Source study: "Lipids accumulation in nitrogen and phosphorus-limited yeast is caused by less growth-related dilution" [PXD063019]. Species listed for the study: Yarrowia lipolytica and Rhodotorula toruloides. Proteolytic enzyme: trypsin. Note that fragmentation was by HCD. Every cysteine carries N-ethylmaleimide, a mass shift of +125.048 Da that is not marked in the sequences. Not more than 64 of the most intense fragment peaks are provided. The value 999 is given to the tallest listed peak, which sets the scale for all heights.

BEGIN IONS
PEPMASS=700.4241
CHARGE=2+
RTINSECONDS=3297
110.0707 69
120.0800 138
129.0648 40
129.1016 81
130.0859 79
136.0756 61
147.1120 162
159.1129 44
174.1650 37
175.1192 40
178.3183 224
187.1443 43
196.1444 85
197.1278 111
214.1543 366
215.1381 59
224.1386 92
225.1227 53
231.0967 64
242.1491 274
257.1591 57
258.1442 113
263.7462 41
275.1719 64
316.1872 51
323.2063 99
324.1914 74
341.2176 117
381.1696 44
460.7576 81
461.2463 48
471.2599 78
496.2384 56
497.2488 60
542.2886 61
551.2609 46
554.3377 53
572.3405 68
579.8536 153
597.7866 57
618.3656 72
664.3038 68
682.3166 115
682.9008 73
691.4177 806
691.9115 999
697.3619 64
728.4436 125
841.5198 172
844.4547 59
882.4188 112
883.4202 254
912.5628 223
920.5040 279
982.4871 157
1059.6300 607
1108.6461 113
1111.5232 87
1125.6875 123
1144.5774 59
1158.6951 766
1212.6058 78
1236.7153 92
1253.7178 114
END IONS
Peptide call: QIVFALRPTVQK - 99%
Theoretical neutral mass: 1398.8347 Da
Error: -0.8 ppm
Protein: Proteophosphoglycan ppg4 (FGENESH: predicted gene_6.415, A0A0K3CGD1)
Taxon: Rhodotorula toruloides
Annotation: 691.91 precursor-NH3++, 691.42 precursor-H2O++, 1158.70 y10, 1059.63 y9, 214.15 a2, 242.15 b2, 912.56 y8, 841.52 y7, 147.11 y1, 579.85 y10++, 120.08 imm. F, 728.44 y6, 1125.69 b10, 341.22 b3, 1253.72 b11, 258.14 y2-NH3, 1108.65 b10-NH3, 323.21 b3-H2O, 1236.72 b11-NH3, 224.14 b2-H2O, 129.10 y1-H2O, 130.09 y1-NH3, 471.26 b4-NH3, 324.19 b3-NH3, 618.37 b11-H2O++, 572.34 y5, 275.17 y2, 542.29 b5-NH3, 257.16 y2-H2O, 554.34 y5-H2O, 225.12 b2-NH3